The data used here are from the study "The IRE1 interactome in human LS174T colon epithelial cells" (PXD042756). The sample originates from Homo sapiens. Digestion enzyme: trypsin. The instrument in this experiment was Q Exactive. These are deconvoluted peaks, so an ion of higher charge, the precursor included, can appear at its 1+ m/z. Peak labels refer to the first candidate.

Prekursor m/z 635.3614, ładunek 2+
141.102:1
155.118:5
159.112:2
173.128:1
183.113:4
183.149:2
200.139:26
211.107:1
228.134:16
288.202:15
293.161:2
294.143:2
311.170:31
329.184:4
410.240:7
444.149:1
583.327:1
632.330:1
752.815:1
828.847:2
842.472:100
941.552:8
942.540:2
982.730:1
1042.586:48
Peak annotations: 842.472 [y7] | 1042.586 [y9] | 311.170 [b3-H2O] | 200.139 [a2] | 228.134 [b2] | 288.202 [y2] | 941.552 [y8] | 410.240 [b4-H2O] | 329.184 [b3] | 632.330 [y5] | 211.107 [b2-NH3]
Match: NITVPLQTDLR, very strong
Modifications: none | Formula: C55H96N16O18 | Error: -0.5 ppm | Bonds covered: 5 of 10 | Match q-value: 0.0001 | Organism: Homo sapiens | Specificity: one end was not made by the enzyme